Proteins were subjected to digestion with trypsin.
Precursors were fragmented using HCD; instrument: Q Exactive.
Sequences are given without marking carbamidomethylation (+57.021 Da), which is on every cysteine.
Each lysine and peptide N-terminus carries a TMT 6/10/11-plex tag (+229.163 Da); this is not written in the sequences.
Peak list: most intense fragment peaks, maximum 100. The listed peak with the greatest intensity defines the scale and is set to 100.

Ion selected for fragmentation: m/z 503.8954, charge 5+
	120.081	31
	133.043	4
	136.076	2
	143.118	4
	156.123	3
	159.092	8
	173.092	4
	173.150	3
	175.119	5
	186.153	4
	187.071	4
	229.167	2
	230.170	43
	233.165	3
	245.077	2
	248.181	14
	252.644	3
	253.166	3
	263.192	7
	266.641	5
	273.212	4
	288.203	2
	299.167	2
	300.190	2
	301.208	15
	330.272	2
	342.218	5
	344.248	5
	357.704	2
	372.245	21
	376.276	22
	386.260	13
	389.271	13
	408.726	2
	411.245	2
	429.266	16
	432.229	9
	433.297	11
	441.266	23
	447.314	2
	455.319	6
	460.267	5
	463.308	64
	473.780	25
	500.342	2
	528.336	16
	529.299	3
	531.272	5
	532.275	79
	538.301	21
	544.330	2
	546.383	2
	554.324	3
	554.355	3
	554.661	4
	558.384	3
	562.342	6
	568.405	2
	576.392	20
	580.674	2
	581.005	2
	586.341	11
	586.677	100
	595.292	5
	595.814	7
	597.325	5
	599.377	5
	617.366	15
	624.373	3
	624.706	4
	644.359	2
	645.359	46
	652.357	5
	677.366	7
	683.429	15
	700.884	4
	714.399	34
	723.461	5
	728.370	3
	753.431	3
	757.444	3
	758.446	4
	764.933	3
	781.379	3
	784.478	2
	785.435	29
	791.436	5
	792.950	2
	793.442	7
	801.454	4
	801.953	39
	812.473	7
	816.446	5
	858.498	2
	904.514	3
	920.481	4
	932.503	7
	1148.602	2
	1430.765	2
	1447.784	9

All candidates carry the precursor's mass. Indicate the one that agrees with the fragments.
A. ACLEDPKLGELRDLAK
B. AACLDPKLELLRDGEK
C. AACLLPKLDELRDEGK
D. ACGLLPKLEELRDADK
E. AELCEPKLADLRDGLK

Pick C, AACLLPKLDELRDEGK. Tally of matched b and y ions: 3 for A, 10 for B, 16 for C, 6 for D and 4 for E.

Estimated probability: 99%
Ion assignments:
* 133.043 = imm C(cam)
* 230.170 = whole tag
* 273.212 = a1
* 301.208 = b1
* 344.248 = a2
* 372.245 = b2
* 376.276 = y1
* 408.726 = y5-17^2
* 433.297 = y2
* 473.780 = y6^2
* 529.299 = y7-18^2
* 532.275 = b3
* 538.301 = y7^2
* 544.330 = y3-18
* 554.324 = y10^3
* 554.661 = y10^3 13C
* 562.342 = y3
* 568.405 = int. LPK
* 586.677 = y11^3
* 595.814 = y8^2
* 617.366 = a4
* 624.373 = y12^3
* 624.706 = y12^3 13C
* 645.359 = b4
* 652.357 = y9^2
* 677.366 = y4
* 683.429 = int. PKLD
* 758.446 = b5
* 812.473 = int. PKLDE
* 816.446 = y5-17
Likely interfering peptide: AQVADAFLSK (3+, m/z 503.30): b2 429.266, y2 463.308, b3 528.336, y3 576.392, b5 714.399, y4 723.461, b6 785.435, b7 932.503